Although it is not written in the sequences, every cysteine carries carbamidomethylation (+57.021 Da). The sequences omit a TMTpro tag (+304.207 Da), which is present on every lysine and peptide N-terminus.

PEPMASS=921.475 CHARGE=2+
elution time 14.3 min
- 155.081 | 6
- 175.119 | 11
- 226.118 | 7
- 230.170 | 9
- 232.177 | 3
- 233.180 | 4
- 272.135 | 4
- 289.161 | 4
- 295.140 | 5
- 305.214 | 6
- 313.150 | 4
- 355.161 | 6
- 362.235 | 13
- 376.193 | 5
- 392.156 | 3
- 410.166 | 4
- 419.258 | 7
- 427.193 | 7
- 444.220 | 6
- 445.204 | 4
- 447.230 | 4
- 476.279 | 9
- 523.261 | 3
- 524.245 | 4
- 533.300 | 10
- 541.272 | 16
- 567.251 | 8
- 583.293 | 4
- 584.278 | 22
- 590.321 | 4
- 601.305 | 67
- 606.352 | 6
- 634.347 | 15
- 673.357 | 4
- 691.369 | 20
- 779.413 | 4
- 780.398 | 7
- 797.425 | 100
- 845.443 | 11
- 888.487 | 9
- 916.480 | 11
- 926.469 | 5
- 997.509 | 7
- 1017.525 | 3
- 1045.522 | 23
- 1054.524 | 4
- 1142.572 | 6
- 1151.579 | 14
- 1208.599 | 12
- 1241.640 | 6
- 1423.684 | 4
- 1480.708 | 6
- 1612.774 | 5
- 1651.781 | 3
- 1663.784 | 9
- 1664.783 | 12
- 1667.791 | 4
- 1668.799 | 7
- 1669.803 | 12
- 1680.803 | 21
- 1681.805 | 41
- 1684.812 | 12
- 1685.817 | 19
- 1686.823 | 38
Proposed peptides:
#1 GGGGTGPGAEPVPGASNR [99%]
Molecular formula: C70[13C]7H125N23[15N]2O27 | Share of listed intensity explained: 65% | Backbone bonds with an ion: 16 of 17 | From protein: Protein unc-119 homolog A (Unc119, Q62885) | Location: 6-23 | Protein's organism: Rattus norvegicus | Residues whose order the peaks leave open: P13-G14
Labelled peaks:
175.12 y1
289.16 y2
376.19 y3
447.23 y4
601.31 y6
797.43 y8
926.47 y9
997.51 y10
1054.52 y11
1151.58 y12
1208.60 y13
1423.68 y16
1480.71 y17
362.24 b1
419.26 b2
476.28 b3
533.30 b4
634.35 b5
691.37 b6
845.44 b8
916.48 b9
1045.52 b10
1142.57 b11
1241.64 b12
272.14 y2-17
583.29 y6-18
584.28 y6-17
779.41 y8-18
780.40 y8-17
673.36 b6-18
606.35 a5
888.49 a9
1017.53 a10
155.08 int(GP)
226.12 int(PGA)
313.15 int(GTGP)
355.16 int(PGAE)
427.19 int(PGASN)
305.21 whole tag

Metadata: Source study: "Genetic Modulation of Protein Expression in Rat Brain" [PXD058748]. Taxonomy: Rattus norvegicus. Experimental condition: material: whole brain. Enzyme: trypsin. Instrument: Orbitrap Fusion, HCD.